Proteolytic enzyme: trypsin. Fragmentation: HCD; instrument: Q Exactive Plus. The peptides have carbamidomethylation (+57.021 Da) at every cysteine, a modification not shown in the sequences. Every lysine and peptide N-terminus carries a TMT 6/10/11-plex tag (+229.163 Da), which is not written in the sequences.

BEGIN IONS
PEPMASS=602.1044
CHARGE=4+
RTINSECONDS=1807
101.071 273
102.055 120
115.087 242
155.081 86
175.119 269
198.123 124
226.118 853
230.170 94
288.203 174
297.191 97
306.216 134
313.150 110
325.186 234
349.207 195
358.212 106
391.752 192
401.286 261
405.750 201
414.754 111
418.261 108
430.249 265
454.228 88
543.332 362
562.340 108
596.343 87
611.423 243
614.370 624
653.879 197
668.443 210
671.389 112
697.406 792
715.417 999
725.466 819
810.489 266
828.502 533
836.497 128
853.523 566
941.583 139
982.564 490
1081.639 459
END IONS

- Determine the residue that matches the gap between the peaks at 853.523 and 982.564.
  Spacing 129.041 -> glutamate (E), residue mass 129.043.

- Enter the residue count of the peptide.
  The peptide is 21 residues long.

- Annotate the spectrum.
  175.12,y_1 +R
288.20,y_2 +L
401.29,y_3 +I
611.42,y_5 +PI
306.22,y_5^2+
668.44,y_6 +G
725.47,y_7 +G
853.52,y_8 +Q
982.56,y_9 +E
1081.64,y_10 +V
653.88,y_12^2+ +PQ
430.25,b_2 +AE
543.33,b_3 +L
614.37,b_4 +A
715.42,b_5 +T
828.50,b_6 +I
941.58,b_7 +L
836.50,y_8-NH3
596.34,y_11-H2O^2+
810.49,b_6-H2O
155.08,internal GP
198.12,internal PQ-CO
226.12,internal PQ
313.15,internal SPQ
325.19,internal PQV
454.23,internal PQVE
101.07,Imm-Q
102.06,Imm-E
230.17,whole tag

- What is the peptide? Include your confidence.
  AELATILASPQVEQGGPIILR - 99%